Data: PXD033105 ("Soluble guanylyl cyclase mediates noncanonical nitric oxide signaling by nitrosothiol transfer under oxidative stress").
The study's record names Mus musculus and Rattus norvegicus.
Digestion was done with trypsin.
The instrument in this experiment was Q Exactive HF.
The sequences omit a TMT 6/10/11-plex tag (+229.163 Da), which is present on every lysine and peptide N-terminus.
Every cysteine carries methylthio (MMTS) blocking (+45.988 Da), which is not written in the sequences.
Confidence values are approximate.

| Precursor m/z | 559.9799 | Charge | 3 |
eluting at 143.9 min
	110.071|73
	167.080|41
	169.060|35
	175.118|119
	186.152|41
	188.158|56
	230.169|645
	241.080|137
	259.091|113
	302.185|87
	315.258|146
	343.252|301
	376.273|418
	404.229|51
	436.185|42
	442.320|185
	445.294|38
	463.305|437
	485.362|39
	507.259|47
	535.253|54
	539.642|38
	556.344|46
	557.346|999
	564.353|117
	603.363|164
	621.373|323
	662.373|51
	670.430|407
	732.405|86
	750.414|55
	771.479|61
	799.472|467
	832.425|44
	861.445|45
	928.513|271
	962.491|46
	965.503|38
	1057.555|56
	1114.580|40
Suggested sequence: LVDLEEEGTSK
Confidence: 99%
Alternatives: none found
Mods: only the fixed ones | Theoretical neutral mass: 1676.9238 Da | Backbone bonds with an ion: 10 of 10 | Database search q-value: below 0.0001 | Observed mass: 1676.918 Da
Marked peaks: 230.17 = intact tag, 241.08 = int EE-H2O, 259.09 = int EE, 302.19 = y4-H2O++, 315.26 = a1, 343.25 = b1, 376.27 = y1, 442.32 = b2, 445.29 = y2-H2O, 463.31 = y2, 557.35 = b3, 564.35 = y3, 603.36 = y4-H2O, 621.37 = y4, 670.43 = b4, 732.41 = y5-H2O, 750.41 = y5, 771.48 = a5, 799.47 = b5, 861.45 = y6-H2O, 928.51 = b6, 1057.56 = b7, 1114.58 = b8